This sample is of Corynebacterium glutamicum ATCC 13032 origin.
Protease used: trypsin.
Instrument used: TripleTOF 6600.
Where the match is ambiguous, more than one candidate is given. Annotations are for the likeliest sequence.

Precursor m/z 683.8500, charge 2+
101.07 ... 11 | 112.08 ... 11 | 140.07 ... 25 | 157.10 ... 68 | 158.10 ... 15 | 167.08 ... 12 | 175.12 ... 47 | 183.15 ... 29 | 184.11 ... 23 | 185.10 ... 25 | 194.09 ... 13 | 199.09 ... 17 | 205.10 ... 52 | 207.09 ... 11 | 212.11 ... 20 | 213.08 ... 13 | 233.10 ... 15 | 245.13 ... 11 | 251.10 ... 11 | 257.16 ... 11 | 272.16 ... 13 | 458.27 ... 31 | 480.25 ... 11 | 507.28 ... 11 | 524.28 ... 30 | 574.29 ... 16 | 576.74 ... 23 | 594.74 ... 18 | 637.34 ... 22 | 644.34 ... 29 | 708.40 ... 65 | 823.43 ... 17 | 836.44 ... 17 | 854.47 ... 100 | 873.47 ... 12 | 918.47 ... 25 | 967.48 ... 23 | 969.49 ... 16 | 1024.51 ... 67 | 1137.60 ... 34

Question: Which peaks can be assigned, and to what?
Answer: 524.28 y_4, 708.40 y_6, 823.43 y_7, 967.48 y_9, 1024.51 y_10, 1137.60 y_11, 158.10 y_1-NH3, 257.16 y_2-NH3, 212.11 b_2-H2O, 213.08 b_2-NH3, 101.07 a_1, 272.16 int TLG

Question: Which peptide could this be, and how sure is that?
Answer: QTLGGSDALSYVR, probability 99%

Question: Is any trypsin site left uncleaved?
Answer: None.